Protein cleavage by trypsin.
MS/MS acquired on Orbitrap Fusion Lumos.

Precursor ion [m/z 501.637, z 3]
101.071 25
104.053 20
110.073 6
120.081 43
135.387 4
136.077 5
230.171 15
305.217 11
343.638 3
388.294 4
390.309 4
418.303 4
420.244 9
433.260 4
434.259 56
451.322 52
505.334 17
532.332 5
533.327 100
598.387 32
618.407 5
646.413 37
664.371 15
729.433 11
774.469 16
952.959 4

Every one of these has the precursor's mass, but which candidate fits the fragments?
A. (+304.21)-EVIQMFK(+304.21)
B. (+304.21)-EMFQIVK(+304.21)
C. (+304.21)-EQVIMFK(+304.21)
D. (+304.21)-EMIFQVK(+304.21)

Candidate A, (+304.21)-EVIQMFK(+304.21).

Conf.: 99%
Explained peaks: immonium Q 101.071 | immonium M 104.053 | immonium F 120.081 | whole tag 305.217 | b1 434.259 | y1 451.322 | a2 505.334 | b2 533.327 | y2 598.387 | b3 646.413 | y3 729.433 | b4 774.469